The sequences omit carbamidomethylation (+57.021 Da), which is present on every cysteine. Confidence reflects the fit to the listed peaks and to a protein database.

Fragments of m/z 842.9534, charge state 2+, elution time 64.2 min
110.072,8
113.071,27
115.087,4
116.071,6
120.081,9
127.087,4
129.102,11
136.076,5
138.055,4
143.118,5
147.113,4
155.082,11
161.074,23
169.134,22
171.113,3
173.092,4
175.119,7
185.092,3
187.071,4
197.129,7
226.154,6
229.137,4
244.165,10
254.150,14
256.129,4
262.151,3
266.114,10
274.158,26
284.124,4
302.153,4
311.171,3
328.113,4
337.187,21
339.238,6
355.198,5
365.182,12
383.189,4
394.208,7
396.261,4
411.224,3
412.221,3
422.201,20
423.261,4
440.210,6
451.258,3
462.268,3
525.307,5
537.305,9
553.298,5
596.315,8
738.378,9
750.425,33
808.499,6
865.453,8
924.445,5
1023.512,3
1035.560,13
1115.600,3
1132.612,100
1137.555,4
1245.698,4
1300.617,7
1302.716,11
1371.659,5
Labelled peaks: 1132.61 -> y12 | 750.43 -> y8 | 169.13 -> int. PV-CO | 422.20 -> b5-H2O | 254.15 -> int. GPV | 1035.56 -> y11 | 365.18 -> b4-H2O | 1302.72 -> y14 | 155.08 -> y2-H2O | 266.11 -> b3-H2O | 537.31 -> y6 | 865.45 -> y9 | 596.32 -> int. PGIDGR | 197.13 -> int. PV | 440.21 -> b5 | 116.07 -> y1 | 553.30 -> b6 | 143.12 -> int. GL-CO | 355.20 -> a4 | 187.07 -> b2 | 383.19 -> b4 | 1245.70 -> y13 | 256.13 -> a3 | 173.09 -> y2 | 284.12 -> b3 | 171.11 -> int. GL | 311.17 -> int. GPVG | 412.22 -> a5
Putative IDs:
- EGPVGLPGIDGRPGPIGP, probability 0.99
Protein: Collagen alpha-2(I) chain (COL1A2, P08123) | Protein's organism: Homo sapiens | Measured neutral mass: 1683.892 Da

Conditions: Origin (species): Homo sapiens. Sample details: strain: normal human dermal fibroblasts (primary); material: cell culture supernatant (secreted proteins); treatment: untreated control; method: label-free DDA, Q Exactive. Ions fragmented via HCD.